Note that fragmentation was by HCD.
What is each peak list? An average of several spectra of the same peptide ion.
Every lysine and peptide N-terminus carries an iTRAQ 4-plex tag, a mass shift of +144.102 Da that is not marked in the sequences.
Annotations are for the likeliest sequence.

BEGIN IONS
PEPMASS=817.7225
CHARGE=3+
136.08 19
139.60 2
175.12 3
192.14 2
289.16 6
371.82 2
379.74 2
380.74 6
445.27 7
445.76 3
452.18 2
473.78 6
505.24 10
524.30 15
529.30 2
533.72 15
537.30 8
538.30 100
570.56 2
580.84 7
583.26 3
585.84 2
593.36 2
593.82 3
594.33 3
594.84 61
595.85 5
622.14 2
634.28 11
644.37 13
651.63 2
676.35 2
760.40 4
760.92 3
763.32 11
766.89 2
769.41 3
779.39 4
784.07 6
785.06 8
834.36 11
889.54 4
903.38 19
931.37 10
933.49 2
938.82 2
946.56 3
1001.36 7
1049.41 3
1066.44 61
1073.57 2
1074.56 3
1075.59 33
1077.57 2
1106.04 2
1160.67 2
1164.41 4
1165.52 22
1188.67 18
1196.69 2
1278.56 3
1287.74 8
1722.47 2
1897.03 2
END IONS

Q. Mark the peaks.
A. y1 175.12, y2 289.16, y4 505.24, y5 634.28, y6 763.32, y7 834.36, y8 1001.36, y9 1164.41, b4 2+ 380.74, b5 2+ 445.27, b6 2+ 473.78, b7 1075.59, b7 2+ 538.30, b8 1188.67, b8 2+ 594.84, b9 1287.74, b9 2+ 644.37, y8-H3PO4 903.38, y9-H3PO4 1066.44, y9-H3PO4 2+ 533.72, y10-H3PO4 1165.52, y10-H3PO4 2+ 583.26, b7-H2O 2+ 529.30, b8-H2O 2+ 585.84, a8 1160.67, prec-H3PO4 3+ 785.06, imm Y 136.08, b5 2+ M+1 445.76

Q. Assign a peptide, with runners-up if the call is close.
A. LKTEEGEIVYS[Phospho]AEESENR (almost certain)